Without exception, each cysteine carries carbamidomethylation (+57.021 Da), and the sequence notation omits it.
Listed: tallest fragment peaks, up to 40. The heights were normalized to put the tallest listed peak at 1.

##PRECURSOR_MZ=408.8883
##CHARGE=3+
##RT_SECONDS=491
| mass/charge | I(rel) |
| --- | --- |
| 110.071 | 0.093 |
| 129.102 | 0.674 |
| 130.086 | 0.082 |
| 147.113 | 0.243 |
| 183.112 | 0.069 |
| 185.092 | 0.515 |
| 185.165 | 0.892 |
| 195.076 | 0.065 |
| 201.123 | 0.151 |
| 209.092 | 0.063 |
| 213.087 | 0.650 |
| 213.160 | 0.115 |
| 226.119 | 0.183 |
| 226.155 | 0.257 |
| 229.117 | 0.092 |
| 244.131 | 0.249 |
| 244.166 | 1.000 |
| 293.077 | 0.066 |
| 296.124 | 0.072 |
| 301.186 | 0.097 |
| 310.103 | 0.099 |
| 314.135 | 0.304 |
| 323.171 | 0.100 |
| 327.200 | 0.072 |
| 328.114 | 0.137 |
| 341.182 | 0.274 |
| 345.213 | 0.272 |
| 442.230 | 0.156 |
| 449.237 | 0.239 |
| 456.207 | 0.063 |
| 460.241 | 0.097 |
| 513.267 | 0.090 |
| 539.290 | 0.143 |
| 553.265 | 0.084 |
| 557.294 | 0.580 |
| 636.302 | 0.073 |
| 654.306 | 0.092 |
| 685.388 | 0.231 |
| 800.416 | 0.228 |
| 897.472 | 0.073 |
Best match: VIDPDKPDTPK (prob. 99%)
Molecular formula: C54H89N13O19 | Monoisotopic mass: 1223.6398 Da | Precursor error: +2.7 ppm | Intensity explained: 87% | Bonds covered: 9 of 10 | Precursor neutral mass: 1223.643 Da | Termini: one end was not made by the enzyme
Identified fragments:
* 147.113 = y1 +K
* 244.166 = y2 +P
* 345.213 = y3 +T
* 460.241 = y4 +D
* 557.294 = y5 +P
* 685.388 = y6 +K
* 800.416 = y7 +D
* 897.472 = y8 +P
* 449.237 = y8(2+)
* 213.160 = b2 +VI
* 129.102 = y1-H2O
* 130.086 = y1-NH3
* 226.155 = y2-H2O
* 327.200 = y3-H2O
* 442.230 = y4-H2O
* 185.165 = a2
* 185.092 = DP-CO internal
* 201.123 = ID-CO internal
* 213.087 = DP internal
* 229.117 = ID internal
* 244.131 = DK internal
* 296.124 = PDT-H2O internal
* 314.135 = PDT internal
* 328.114 = DPD internal
* 341.182 = PDK internal
* 456.207 = DPDK internal
* 553.265 = PDKPD internal
* 654.306 = PDKPDT internal

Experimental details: Organisms in this study: Rattus norvegicus and Clonorchis sinensis. Proteins in urea lysis buffer were acetone precipitated, reduced, alkylated and trypsin digested, then desalted on Strata X SPE. NanoLC (EASY-nLC 1000, C18) coupled to an LTQ Orbitrap Elite, data-dependent top-20 HCD. The digesting enzyme was trypsin. These spectra were measured on LTQ Orbitrap Elite.